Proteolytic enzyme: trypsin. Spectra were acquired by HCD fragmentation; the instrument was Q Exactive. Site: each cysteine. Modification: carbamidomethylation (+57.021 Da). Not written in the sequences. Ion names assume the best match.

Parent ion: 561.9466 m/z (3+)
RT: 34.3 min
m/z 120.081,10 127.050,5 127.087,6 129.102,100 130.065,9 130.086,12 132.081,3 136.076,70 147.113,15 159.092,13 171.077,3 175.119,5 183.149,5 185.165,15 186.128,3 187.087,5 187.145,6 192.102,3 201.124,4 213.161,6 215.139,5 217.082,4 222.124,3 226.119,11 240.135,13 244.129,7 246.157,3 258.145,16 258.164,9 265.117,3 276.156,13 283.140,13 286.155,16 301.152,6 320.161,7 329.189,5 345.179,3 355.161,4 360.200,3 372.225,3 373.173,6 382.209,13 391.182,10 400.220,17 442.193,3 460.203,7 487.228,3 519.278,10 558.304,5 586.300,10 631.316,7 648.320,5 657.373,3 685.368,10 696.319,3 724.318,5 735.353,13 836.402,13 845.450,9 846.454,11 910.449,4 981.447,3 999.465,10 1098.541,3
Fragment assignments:
147.11  y1+
276.16  y2+
391.18  y3+
519.28  y4+
648.32  y5+
735.35  y6+
836.40  y7+
999.47  y8+
1098.54  y9+
301.15  b3+
400.22  b4+
586.30  b5+
685.37  b6+
129.10  y1-H2O+
130.09  y1-NH3+
258.15  y2-H2O+
373.17  y3-H2O+
187.09  y3-H2O++
981.45  y8-H2O+
283.14  b3-H2O+
382.21  b4-H2O+
192.10  b4-NH3++
372.23  a4+
558.30  a5+
657.37  a6+
217.08  internal SE
244.13  internal DK
265.12  internal YT
286.16  internal VW
345.18  internal SEK
460.20  internal SEKN[Deamidated]
136.08  Imm-Y
159.09  Imm-W
Likeliest peptide: GDKVWVYTSEKN[Deamidated]EK
ID confidence: secure, 99%
Elemental formula: C75H114N18O26
Theoretical neutral mass: 1682.8152 Da
Backbone bonds with an ion: 11 of 13
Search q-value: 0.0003
Neutral mass: 1682.818 Da